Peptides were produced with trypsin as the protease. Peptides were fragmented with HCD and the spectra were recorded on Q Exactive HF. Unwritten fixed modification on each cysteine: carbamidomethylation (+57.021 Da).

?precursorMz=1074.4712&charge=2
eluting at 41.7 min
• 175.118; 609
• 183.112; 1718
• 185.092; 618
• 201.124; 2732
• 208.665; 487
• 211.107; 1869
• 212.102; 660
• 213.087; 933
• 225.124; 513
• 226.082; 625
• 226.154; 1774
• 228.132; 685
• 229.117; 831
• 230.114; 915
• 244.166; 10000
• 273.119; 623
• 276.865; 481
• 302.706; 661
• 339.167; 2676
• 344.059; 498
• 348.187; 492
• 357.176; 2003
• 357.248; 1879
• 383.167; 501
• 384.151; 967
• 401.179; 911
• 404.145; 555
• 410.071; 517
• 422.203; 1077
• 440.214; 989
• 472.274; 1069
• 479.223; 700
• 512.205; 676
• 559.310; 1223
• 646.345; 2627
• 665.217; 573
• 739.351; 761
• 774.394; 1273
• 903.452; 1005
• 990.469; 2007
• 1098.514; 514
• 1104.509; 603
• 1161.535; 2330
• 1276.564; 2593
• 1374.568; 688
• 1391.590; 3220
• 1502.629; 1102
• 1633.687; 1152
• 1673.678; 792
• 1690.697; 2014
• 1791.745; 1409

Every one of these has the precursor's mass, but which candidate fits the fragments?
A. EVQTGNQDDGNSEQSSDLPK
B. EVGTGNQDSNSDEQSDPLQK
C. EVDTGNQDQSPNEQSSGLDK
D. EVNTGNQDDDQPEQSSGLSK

Choice A (EVQTGNQDDGNSEQSSDLPK). How many b and y ions match? 17 for A, 1 for B, 2 for C and 1 for D.

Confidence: almost certain, 99%
Peak annotations: 244.17: y2, 1391.59: y13, 201.12: a2, 339.17: b3-H2O, 646.35: y6, 1276.56: y12, 1161.54: y11, 1690.70: y16, 990.47: y9, 357.18: b3, 357.25: y3, 211.11: b2-H2O, 226.15: y2-H2O, 1791.75: y17, 774.39: y7, 559.31: y5, 1633.69: y15, 1502.63: y14-NH3, 472.27: y4, 903.45: y8, 440.21: b4-H2O, 230.11: QT internal, 401.18: QTGN internal, 229.12: b2, 1673.68: y16-NH3, 1374.57: y13-NH3, 228.13: VQ internal, 212.10: QT-H2O internal, 273.12: TGN internal, 1104.51: y10